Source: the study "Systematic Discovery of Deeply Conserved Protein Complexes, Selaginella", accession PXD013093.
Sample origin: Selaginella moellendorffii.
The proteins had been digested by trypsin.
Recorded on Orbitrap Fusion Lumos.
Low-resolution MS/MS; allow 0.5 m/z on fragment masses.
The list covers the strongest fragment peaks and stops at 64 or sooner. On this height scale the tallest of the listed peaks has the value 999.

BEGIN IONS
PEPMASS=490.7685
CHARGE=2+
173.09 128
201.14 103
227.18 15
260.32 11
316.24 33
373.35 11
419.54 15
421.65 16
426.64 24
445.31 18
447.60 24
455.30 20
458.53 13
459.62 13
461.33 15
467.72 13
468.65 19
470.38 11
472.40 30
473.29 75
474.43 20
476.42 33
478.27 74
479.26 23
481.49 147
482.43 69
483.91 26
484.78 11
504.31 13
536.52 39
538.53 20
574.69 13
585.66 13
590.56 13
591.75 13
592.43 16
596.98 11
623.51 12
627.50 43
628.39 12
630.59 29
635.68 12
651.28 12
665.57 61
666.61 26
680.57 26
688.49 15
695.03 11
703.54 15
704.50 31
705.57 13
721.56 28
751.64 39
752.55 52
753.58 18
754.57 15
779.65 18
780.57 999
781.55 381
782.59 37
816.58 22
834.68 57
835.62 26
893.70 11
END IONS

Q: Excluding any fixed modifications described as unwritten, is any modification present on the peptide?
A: No, none.

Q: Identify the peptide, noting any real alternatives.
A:
#1 SLDEYLLK [near certain]

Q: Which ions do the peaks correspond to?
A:
536.52 y(4)
665.57 y(5)
780.57 y(6)
447.60 y(7)^2+
201.14 b(2)
316.24 b(3)
721.56 b(6)
834.68 b(7)
816.58 b(7)-18
173.09 a(2)
481.49 precursor-18^2+
666.61 y(5) M+1
781.55 y(6) M+1
835.62 b(7) M+1

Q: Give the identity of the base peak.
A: Assignment for m/z 780.57: y(6), i.e. the last 6 residues (DEYLLK), charge 1+.

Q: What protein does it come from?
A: Translation elongation factor EF1B beta/delta subunit guanine nucleotide exchange domain-containing protein (SELMODRAFT_132991, D8T6B0), residues 16 to 23 (not unique: other genes encoding it, 1).

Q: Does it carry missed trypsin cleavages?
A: Missed sites: 0.

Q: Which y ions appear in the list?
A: y4, y5, y6 and y7.